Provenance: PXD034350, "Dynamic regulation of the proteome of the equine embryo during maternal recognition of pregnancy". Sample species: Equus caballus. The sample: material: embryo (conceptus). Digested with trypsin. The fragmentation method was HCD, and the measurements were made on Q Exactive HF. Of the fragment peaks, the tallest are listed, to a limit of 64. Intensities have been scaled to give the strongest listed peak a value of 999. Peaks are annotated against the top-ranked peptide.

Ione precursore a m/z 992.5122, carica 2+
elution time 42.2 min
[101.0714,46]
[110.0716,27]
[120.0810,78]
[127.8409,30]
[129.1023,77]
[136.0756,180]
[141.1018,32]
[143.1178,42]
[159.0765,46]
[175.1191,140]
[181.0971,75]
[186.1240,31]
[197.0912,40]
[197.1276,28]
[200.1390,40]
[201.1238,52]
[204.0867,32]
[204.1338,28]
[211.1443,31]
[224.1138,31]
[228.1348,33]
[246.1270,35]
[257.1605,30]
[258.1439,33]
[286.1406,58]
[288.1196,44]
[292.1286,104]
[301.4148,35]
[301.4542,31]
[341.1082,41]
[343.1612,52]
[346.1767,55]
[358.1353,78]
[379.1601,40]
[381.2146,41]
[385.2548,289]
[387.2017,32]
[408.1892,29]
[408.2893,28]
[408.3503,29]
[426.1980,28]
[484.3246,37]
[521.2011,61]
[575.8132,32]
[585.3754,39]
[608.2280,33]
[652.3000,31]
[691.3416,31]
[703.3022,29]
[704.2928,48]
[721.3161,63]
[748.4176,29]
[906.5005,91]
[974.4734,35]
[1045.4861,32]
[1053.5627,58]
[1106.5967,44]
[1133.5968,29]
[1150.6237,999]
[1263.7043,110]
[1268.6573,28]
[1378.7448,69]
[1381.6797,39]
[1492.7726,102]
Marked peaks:
101.0714: Imm-Q
120.0810: Imm-F
136.0756: Imm-Y
159.0765: GT internal
175.1191: y1
197.1276: VP internal
201.1238: b2
211.1443: LP internal
292.1286: YQ internal
343.1612: NDL internal
346.1767: b3-H2O
358.1353: QND internal
379.1601: SYQ internal
385.2548: y3
484.3246: y4
521.2011: YQND internal
575.8132: y10 2+
585.3754: y5
703.3022: b6-H2O
704.2928: b6-NH3
721.3161: b6
906.5005: y8
1053.5627: y9
1133.5968: y10-NH3
1150.6237: y10
1263.7043: y11
1378.7448: y12
1492.7726: y13
Match: LSYQNDLPFGTYTVPIR [almost certain, 99%]
Modified residues: none; Formula: C92H138N22O27; Precursor mass error: -0.2 ppm; Share of listed intensity explained: 69%; Bonds covered: 11 of 16; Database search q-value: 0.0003; Residues whose order the peaks leave open: L1-S2, Y3-Q4, G10-Y12, P15-I16